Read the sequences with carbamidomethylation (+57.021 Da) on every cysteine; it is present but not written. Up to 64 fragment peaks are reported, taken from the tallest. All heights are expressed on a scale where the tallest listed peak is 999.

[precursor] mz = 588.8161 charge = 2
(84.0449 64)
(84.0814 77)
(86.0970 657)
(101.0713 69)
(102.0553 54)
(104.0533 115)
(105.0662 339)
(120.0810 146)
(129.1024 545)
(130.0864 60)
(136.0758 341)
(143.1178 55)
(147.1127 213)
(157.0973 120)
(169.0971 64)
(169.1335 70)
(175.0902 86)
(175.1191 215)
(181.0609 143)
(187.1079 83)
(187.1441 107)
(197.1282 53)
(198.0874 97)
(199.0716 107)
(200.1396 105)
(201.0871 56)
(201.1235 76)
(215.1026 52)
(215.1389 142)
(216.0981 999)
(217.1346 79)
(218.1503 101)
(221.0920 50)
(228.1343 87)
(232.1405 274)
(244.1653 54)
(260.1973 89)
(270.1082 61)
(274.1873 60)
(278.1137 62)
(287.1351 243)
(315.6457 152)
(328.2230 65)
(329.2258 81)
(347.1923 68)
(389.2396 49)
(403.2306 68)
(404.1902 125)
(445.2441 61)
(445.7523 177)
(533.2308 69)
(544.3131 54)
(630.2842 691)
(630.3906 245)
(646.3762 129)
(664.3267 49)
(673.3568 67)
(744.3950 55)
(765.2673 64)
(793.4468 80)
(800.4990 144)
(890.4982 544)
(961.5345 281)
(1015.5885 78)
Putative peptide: SQAPFSLVEAK, very strong
Calculated monoisotopic mass: 1175.6186 Da | Precursor mass error: -0.8 ppm | Share of listed intensity explained: 53% | Bonds covered: 7 of 10 | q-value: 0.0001 | From protein: DNA mismatch repair protein MutS (mutS, P73769) | Protein positions: 233-243 | Organism: Synechocystis sp. | Order taken from the database: S1-Q2, S6-V8
What each peak is: 216.0981 is b2+ | 86.0970 is imm(L/I) | 129.1024 is y1-H2O+ | 890.4982 is y8+ | 961.5345 is y9+ | 287.1351 is b3+ | 147.1127 is y1+ | 445.7523 is y8++ | 120.0810 is imm(F) | 646.3762 is y6+ | 199.0716 is b2-NH3+ | 200.1396 is y2-H2O+ | 218.1503 is y2+ | 198.0874 is b2-H2O+ | 793.4468 is y7+ | 84.0814 is imm(K-NH3) | 201.1235 is y2-NH3+ | 101.0713 is imm(Q) | 347.1923 is y3+ | 673.3568 is int(PFSLVE) | 84.0449 is imm(E-H2O) | 169.0971 is int(AP) | 270.1082 is b3-NH3+ | 445.2441 is int(PFSL) | 130.0864 is y1-NH3+ | 201.0871 is int(EA) | 102.0553 is imm(E) | 544.3131 is int(PFSLV)

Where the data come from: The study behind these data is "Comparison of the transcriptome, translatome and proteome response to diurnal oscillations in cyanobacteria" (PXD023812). The specimen is from Synechocystis sp. PCC 6803 substr. GT-I. Conditions of this sample: strain: PCC 6803 substrain GT-I; material: cells; medium: BG-11; setting: turbidostat photobioreactor, artificial day-night light regime, 7% CO2. The protease here was trypsin. The spectra come from Q Exactive HF, and fragmentation was by HCD.